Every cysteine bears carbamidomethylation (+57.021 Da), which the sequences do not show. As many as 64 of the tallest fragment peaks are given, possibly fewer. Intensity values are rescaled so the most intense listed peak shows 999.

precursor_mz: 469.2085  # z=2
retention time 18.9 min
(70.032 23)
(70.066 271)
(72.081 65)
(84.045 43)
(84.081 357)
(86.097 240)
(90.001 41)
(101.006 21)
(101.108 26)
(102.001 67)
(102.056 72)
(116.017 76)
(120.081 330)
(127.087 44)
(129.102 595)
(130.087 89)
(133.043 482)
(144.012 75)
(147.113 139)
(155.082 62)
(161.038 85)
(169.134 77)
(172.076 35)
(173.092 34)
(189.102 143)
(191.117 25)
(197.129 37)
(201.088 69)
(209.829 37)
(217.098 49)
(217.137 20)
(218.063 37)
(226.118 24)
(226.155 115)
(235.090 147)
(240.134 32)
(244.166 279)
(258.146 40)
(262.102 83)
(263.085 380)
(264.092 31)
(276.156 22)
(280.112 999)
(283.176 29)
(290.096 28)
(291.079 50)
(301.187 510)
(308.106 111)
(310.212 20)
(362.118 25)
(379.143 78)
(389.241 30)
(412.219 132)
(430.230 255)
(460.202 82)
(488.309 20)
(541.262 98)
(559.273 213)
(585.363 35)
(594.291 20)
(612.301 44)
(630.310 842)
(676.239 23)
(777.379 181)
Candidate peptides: {"CFAEEGPK": 0.99}
Molecular formula: C40H60N10O14S; Calculated mass: 936.4011 Da; Precursor error: +1.4 ppm; Intensity explained: 76%; Backbone bonds with an ion: 7 of 7; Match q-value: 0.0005; Stretches of unproven order: none
Explained peaks:
y1 147.11
y2 244.17
y3 301.19
y4 430.23
y5 559.27
y6 630.31
y7 777.38
b2 308.11
b3 379.14
y1-18 129.10
y1-17 130.09
y2-18 226.16
y3-18 283.18
y4-18 412.22
y5-18 541.26
y6-18 612.30
b2-18 290.10
b6-18 676.24
a1 133.04
a2 280.11
precursor-18^2 460.20
internal-GP-28 127.09
internal-GP 155.08
internal-AE-28 173.09
internal-AE 201.09
immonium P 70.07
immonium E-18 84.05
immonium K-17 84.08
immonium K 101.11
immonium E 102.06
immonium F 120.08

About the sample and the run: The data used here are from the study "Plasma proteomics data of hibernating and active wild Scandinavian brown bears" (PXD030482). Origin (species): Ursus arctos arctos. Recorded for this sample: material: blood plasma (EDTA); extract: 50K MWCO filter permeate. The enzyme used for digestion was trypsin. The fragmentation method was HCD, and the measurements were made on Q Exactive HF.